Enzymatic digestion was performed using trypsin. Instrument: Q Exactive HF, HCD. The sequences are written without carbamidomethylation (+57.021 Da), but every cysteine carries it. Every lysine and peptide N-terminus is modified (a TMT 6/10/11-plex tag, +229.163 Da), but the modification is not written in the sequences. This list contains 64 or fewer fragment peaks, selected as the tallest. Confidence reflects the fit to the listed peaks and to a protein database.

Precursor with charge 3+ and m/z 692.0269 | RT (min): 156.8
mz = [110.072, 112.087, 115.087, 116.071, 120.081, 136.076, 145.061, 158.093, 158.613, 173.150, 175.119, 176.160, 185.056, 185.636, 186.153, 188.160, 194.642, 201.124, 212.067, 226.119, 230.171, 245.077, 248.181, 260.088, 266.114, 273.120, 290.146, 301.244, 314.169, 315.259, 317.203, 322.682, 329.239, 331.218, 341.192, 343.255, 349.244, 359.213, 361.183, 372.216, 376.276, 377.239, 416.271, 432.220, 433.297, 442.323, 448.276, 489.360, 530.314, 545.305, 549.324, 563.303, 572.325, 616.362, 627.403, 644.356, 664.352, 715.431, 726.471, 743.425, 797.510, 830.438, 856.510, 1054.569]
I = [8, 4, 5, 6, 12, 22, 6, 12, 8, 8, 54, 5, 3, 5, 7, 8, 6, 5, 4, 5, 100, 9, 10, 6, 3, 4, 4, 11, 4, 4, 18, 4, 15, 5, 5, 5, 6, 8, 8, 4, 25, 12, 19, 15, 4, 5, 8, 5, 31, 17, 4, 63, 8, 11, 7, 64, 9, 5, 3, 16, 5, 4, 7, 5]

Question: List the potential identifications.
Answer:
* SVNNVLSGDEDAVIAADR	near certain

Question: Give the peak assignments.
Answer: 230.171 -> whole tag; 644.356 -> b4; 175.119 -> y1; 530.314 -> b3; 416.271 -> b2; 317.203 -> b1; 545.305 -> y5; 743.425 -> b5; 432.220 -> y4; 158.093 -> y1-NH3; 616.362 -> a4; 361.183 -> y3; 856.510 -> b6; 260.088 -> int. SGD; 715.431 -> a5; 273.120 -> y2-NH3; 830.438 -> y8; 112.087 -> immonium R-NH3; 290.146 -> y2

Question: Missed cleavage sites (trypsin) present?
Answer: It has none.

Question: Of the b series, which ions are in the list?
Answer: b1, b2, b3, b4, b5 and b6.